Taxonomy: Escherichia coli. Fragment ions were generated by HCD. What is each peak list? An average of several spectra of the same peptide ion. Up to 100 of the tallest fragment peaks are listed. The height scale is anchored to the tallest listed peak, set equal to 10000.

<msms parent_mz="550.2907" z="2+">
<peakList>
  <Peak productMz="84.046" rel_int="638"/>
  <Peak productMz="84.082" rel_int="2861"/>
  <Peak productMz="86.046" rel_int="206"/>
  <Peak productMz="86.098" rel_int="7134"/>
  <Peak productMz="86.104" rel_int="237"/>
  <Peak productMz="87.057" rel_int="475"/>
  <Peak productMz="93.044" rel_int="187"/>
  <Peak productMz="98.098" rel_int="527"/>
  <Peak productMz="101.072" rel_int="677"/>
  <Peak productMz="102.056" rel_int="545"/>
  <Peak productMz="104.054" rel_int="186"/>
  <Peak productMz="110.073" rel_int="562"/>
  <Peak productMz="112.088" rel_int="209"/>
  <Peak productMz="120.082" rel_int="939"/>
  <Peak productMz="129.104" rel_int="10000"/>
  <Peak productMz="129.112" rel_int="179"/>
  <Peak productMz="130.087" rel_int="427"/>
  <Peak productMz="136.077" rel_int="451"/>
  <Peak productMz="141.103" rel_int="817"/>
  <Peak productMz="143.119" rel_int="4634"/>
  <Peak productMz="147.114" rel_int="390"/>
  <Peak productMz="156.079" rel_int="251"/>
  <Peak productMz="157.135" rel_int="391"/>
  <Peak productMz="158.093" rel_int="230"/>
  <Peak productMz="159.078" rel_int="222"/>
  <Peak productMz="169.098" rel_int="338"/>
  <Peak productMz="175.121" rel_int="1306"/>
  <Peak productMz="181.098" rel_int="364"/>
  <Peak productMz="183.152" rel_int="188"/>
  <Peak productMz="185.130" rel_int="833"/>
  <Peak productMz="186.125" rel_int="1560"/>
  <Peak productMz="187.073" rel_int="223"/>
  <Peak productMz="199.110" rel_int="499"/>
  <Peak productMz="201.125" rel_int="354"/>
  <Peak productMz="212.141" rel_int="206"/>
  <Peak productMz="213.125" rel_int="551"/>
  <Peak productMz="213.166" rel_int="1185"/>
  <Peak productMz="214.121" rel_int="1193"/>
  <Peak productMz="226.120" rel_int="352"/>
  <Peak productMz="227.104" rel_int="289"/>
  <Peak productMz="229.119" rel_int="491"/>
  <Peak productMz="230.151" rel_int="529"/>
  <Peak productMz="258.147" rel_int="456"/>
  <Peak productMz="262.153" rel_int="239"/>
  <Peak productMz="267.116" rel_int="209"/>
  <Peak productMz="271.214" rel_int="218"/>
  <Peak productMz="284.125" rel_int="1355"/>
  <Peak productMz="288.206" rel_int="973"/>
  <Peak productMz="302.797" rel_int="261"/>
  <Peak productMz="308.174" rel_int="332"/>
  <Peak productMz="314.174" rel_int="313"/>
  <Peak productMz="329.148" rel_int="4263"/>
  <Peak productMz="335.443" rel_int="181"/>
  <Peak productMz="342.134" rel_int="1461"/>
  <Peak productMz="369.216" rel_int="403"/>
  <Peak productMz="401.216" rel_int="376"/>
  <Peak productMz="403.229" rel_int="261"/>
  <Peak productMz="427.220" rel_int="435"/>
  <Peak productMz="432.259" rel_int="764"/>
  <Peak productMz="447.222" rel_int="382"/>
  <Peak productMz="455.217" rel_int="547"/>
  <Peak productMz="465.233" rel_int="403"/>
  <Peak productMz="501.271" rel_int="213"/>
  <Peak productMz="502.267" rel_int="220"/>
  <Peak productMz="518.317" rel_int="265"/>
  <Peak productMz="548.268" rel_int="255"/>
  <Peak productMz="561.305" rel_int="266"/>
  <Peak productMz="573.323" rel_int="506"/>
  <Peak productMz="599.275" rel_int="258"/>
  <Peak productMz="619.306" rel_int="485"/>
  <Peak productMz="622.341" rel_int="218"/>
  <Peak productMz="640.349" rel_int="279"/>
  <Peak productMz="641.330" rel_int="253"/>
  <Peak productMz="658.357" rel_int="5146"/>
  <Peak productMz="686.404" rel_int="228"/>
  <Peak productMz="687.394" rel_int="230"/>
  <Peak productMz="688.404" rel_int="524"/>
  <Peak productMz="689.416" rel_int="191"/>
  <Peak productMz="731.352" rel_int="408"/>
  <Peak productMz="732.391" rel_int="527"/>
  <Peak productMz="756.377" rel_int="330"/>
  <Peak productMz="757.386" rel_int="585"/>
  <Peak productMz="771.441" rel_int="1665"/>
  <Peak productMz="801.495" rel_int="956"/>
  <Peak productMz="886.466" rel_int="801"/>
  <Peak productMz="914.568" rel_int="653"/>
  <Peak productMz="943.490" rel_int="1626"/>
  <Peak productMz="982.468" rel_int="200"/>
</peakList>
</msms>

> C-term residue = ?
Arginine [R].

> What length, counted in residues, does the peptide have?
The peptide has 10 residues.

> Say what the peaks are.
175.121 (y1 +R); 262.153 (y2 +S); 432.259 (y4 +GL); 561.305 (y5 +E); 658.357 (y6 +P); 771.441 (y7 +L); 886.466 (y8 +D); 943.490 (y9 +G); 214.121 (b2 +[+57.0215]-VG); 329.148 (b3 +D); 158.093 (y1-NH3); 640.349 (y6-H2O); 641.330 (y6-NH3); 129.104 (a1); 186.125 (a2); 159.078 (int. EG-CO); 187.073 (int. EG); 199.110 (int. PE-CO); 201.125 (int. LS); 227.104 (int. PE); 229.119 (int. DL); 258.147 (int. GLS); 284.125 (int. PEG); 455.217 (int. DLPE); 84.046 (imm. E-H2O); 86.098 (imm. L/I); 102.056 (imm. E); 112.088 (imm. R-NH3); 129.112 (imm. R)

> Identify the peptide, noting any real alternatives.
[+57.0215]-VGDLPEGLSR [near certain]